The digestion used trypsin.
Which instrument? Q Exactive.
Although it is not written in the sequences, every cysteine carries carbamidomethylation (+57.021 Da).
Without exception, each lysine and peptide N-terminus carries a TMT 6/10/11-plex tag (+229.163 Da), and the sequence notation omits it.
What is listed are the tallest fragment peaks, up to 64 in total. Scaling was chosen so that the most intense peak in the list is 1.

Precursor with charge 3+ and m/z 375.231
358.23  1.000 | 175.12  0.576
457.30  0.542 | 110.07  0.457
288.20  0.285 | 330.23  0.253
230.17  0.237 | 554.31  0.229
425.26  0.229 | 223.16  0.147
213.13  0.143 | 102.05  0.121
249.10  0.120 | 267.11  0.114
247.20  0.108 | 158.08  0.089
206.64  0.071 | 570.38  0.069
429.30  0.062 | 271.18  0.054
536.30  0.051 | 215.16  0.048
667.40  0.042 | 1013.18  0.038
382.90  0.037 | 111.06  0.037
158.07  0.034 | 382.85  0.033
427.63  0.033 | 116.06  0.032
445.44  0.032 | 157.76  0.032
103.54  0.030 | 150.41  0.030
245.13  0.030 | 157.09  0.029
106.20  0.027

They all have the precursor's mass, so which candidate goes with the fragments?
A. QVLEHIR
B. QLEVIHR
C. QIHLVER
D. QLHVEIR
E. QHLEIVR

A, which is QVLEHIR. Count the b and y ions that match: 8 for A, 4 for B, 2 for C, 3 for D and 2 for E.

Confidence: near certain
Labelled peaks: 110.07 = imm(H); 175.12 = y1; 213.13 = y3++; 230.17 = whole tag; 249.10 = int(EH-H2O); 267.11 = int(EH); 271.18 = y2-NH3; 288.20 = y2; 330.23 = a1; 358.23 = b1; 425.26 = y3; 429.30 = a2; 457.30 = b2; 536.30 = y4-H2O; 554.31 = y4; 570.38 = b3